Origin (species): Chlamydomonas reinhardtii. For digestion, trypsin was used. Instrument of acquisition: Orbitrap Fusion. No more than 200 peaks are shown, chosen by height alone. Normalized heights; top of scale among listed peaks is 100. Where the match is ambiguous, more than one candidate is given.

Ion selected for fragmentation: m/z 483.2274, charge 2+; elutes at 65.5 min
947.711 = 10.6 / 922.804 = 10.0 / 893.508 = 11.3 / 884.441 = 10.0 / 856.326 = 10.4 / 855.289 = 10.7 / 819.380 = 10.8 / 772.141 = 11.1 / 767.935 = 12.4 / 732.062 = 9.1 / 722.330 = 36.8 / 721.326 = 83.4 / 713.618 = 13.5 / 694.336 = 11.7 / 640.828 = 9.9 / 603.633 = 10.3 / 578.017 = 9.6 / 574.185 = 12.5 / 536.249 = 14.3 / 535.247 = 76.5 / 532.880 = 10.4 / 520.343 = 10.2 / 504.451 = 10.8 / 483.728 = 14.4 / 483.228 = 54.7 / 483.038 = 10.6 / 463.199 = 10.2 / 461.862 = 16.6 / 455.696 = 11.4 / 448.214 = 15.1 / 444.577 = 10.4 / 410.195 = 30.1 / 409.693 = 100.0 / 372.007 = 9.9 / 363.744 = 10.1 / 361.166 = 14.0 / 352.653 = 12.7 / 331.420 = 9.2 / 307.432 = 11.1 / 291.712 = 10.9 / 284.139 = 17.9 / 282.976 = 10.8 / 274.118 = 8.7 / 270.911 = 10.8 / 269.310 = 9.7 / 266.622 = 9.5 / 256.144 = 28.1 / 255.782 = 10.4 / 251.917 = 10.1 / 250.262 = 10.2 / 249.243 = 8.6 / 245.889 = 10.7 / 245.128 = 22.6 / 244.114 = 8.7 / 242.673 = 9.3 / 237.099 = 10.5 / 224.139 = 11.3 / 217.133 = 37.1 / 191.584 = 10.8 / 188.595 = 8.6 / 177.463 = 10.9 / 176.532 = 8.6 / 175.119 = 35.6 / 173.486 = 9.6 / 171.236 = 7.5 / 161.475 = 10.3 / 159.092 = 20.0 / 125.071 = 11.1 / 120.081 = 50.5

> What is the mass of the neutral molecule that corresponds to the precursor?
It is 964.440 Da, since (m/z − 1.00728) × 2 gives that value.

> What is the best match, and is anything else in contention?
FPWSGTDR 99%

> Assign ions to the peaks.
| m/z | ion |
|---|---|
| 120.081 | immonium F |
| 159.092 | immonium W |
| 175.119 | y(1) |
| 217.133 | a(2) |
| 245.128 | b(2) |
| 256.144 | PW-CO internal |
| 274.118 | WS internal |
| 284.139 | PW internal |
| 352.653 | y(6)-NH3^2 |
| 361.166 | y(6)^2 |
| 409.693 | y(7)^2 |
| 410.195 | y(7)^2 iso1 |
| 448.214 | y(4) |
| 483.228 | p^2 |
| 483.728 | p^2 iso1 |
| 535.247 | y(5) |
| 536.249 | y(5) iso1 |
| 721.326 | y(6) |
| 722.330 | y(6) iso1 |

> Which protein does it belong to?
Eukaryotic translation initiation factor 2 subunit beta (CHLRE_12g531550v5, A0A2K3D4U8), residues 110 to 117.

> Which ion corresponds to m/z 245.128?
Peak at m/z 245.128, assigned b(2): the first 2 residues (FP), charge 1+.

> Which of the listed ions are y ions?
y1, y4, y5, y6 and y7.

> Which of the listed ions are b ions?
b2.